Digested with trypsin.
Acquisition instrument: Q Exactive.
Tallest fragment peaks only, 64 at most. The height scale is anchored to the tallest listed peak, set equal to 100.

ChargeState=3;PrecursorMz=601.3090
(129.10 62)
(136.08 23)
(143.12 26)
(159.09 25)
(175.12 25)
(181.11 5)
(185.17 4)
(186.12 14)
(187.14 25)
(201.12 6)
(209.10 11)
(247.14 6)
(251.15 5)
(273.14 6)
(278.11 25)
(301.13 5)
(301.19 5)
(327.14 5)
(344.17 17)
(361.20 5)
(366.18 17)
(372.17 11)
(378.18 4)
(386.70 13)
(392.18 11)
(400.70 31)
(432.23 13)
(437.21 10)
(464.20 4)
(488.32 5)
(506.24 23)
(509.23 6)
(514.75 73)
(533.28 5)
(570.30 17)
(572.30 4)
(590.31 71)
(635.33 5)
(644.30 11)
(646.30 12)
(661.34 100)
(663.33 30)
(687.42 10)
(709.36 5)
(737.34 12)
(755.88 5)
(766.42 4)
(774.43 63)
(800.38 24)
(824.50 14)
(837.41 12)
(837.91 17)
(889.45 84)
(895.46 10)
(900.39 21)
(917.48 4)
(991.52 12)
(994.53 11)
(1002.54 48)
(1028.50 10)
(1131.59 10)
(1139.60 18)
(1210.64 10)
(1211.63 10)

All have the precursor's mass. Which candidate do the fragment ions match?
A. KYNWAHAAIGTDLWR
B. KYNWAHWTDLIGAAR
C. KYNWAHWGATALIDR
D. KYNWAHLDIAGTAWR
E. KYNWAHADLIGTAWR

Result: D, KYNWAHLDIAGTAWR. How many b and y ions match? 11 for A, 10 for B, 10 for C, 20 for D and 15 for E.

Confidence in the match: high, 99%
Fragment annotation:
- y1, 175.12
- y2, 361.20
- y3, 432.23
- y4, 533.28
- y5, 590.31
- y6, 661.34
- y7, 774.43
- y8, 889.45
- y9, 1002.54
- y10, 1139.60
- y10^2, 570.30
- y11, 1210.64
- y13^2, 755.88
- y14^2, 837.41
- b5, 663.33
- b6, 800.38
- b6^2, 400.70
- b8, 1028.50
- b8^2, 514.75
- b11^2, 635.33
- y2-NH3, 344.17
- y5-H2O, 572.30
- b5-NH3, 646.30
- b6-NH3^2, 392.18
- b7-H2O, 895.46
- b8-NH3^2, 506.24
- AH-CO internal, 181.11
- AH internal, 209.10
- HL internal, 251.15
- NW-CO internal, 273.14
- YN internal, 278.11
- NW internal, 301.13
- HLD internal, 366.18
- NWA internal, 372.17
- AHLD internal, 437.21
- YNW internal, 464.20
- NWAH internal, 509.23
- Y immonium, 136.08
- W immonium, 159.09
- y14^2 iso1, 837.91